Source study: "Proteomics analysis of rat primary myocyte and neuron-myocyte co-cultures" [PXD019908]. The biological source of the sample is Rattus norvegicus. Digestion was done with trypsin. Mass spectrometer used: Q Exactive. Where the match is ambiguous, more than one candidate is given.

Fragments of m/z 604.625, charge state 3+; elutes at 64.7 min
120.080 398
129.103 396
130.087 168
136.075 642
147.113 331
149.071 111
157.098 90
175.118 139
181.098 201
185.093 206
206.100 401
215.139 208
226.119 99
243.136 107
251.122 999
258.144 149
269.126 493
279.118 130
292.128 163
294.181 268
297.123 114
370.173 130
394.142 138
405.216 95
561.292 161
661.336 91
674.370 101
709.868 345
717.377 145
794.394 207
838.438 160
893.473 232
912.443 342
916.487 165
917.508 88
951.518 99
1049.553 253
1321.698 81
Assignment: MFDPSGQGVVNKEEFK
Est. probability: 99%
Other possibilities: nothing close
Mods: none
Monoisotopic mass: 1810.8560 Da
Cleavages seen: 8 of 15
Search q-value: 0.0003
Observed mass: 1810.853 Da
Stretches of unproven order: M1-F2, S5-Q7, G8-V9, N11-E14
Fragment matches: imm F = 120.080, y1-H2O = 129.103, y1-NH3 = 130.087, y1 = 147.113, int. GV = 157.098, int. PS = 185.093, a2 = 251.122, int. KE = 258.144, b2 = 279.118, y2 = 294.181, int. PSGQ = 370.173, b3 = 394.142, y3-H2O = 405.216, y12^2+ = 661.336, y13^2+ = 709.868, y6 = 794.394, y7 = 893.473, y9 = 1049.553, y12 = 1321.698